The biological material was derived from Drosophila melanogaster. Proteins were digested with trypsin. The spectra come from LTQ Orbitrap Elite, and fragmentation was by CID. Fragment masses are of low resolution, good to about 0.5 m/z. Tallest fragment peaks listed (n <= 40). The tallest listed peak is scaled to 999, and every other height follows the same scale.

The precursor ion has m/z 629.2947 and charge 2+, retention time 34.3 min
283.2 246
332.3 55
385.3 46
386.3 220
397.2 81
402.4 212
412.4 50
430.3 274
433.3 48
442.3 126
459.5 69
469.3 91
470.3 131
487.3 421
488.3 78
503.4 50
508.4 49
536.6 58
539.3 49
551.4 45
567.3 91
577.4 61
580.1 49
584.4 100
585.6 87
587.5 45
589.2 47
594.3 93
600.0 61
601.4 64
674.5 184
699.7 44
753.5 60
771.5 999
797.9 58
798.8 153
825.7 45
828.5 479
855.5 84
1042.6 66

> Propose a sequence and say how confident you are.
[-17.0265]-QGNFGPPGSTGQK
ID confidence: 0.99
Alternatives: none in contention

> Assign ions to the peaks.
{"b3": 283.2, "y3": 332.3, "y8++": 386.3, "a4": 402.4, "b4-H2O": 412.4, "b4": 430.3, "y4": 433.3, "b5-H2O": 469.3, "b5-NH3": 470.3, "b5": 487.3, "y5-NH3": 503.4, "b6-NH3": 567.3, "y6": 577.4, "b6": 584.4, "y7": 674.5, "y8-H2O": 753.5, "y8": 771.5, "y9": 828.5}

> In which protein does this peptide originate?
Collagen alpha-1(IV) chain (Col4a1, P08120), residues 342 to 354 (not unique: other genes encoding it, 1).

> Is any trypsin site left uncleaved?
No.